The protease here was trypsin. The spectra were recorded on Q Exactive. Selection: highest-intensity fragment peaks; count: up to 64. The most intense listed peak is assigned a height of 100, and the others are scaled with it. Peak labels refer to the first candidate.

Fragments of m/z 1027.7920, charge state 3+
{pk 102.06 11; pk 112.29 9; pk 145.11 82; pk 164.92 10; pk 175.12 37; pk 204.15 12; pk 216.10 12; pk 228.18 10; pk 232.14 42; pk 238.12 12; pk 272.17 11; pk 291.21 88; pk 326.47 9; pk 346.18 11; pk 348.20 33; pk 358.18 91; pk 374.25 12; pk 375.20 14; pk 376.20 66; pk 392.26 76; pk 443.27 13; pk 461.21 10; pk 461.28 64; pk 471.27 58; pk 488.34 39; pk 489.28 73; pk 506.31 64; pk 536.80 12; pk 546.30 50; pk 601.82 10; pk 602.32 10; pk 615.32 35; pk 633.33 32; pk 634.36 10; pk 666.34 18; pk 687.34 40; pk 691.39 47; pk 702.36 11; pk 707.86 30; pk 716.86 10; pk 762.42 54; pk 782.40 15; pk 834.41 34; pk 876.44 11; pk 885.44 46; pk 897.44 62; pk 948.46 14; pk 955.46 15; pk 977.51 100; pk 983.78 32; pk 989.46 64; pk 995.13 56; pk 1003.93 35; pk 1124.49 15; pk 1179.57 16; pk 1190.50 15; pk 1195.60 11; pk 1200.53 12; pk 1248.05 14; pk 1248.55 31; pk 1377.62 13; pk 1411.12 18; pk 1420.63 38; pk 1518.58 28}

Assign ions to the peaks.
102.06 is imm(E) | 145.11 is intact tag | 204.15 is a1 | 216.10 is int SQ | 232.14 is b1 | 291.21 is y1 | 348.20 is a3 | 358.18 is b3-H2O | 374.25 is y2-H2O | 376.20 is b3 | 392.26 is y2 | 461.28 is a4 | 471.27 is b4-H2O | 489.28 is b4 | 506.31 is y3 | 546.30 is b5 | 615.32 is b6-H2O | 633.33 is b6 | 634.36 is y4 | 691.39 is y5 | 702.36 is b7-H2O | 762.42 is y6 | 782.40 is y13^2 | 834.41 is b8 | 897.44 is y15^2 | 977.51 is y8 | 989.46 is y17-H3PO4^2 | 995.13 is precursor-H3PO4^3 | 1003.93 is b19-H3PO4^2 | 1179.57 is y10 | 1190.50 is b12-H3PO4 | 1248.05 is y23-H3PO4^2 | 1248.55 is y23-H3PO4^2 iso1 | 1518.58 is b14

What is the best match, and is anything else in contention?
1. (+144.10)-SGSLGSSNGDS(+79.97)DTEREVSDSQAGQNTK(+144.10), probability 0.95

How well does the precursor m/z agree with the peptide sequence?
By calculation the m/z is 1027.7877, which means an error of +4.2 ppm.

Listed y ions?
y1, y2, y3, y4, y5, y6, y8, y10, y13 and y15.

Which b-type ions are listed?
b1, b3, b4, b5, b6, b8 and b14.

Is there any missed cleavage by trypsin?
Yes, 1; the enzyme did not cut after R15.